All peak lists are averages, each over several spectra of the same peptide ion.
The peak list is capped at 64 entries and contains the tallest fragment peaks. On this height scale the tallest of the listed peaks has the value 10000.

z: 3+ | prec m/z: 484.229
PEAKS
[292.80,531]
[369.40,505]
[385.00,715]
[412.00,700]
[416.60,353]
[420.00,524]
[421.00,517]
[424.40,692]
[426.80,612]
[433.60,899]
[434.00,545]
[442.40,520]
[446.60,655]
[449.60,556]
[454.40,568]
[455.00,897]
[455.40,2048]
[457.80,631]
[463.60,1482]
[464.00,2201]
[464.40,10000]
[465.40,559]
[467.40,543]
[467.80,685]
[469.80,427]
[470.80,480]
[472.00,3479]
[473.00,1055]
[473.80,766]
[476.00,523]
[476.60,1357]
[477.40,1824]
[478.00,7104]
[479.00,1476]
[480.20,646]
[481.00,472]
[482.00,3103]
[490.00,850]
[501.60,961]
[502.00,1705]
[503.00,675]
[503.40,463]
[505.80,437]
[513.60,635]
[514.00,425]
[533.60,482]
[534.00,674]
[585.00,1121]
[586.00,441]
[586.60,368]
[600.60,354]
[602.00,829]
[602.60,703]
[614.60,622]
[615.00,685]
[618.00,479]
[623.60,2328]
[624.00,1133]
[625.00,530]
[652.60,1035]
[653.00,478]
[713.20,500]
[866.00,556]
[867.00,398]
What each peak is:
385.00 → y3
472.00 → y4
585.00 → y5
713.20 → y7
623.60 → y13^2
482.00 → b5
433.60 → b10^2
490.00 → b11^2
602.00 → b13^2
652.60 → b14^2
455.00 → y4-17
464.00 → b5-18
478.00 → parent-18^3
473.00 → y4 M+1
586.00 → y5 M+1
Matches:
1. GFGYGQGAGALSHTQ: 0.99
Modified residues: none; Calculated mass: 1449.6637 Da; Explained intensity: 38%; Residues whose order the peaks leave open: G1-F2, G3-G5, Q6-A8, G9-A10

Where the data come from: Sample origin: Danio rerio. Fragmented by CID. MS2 resolution: low (0.5 m/z tolerance).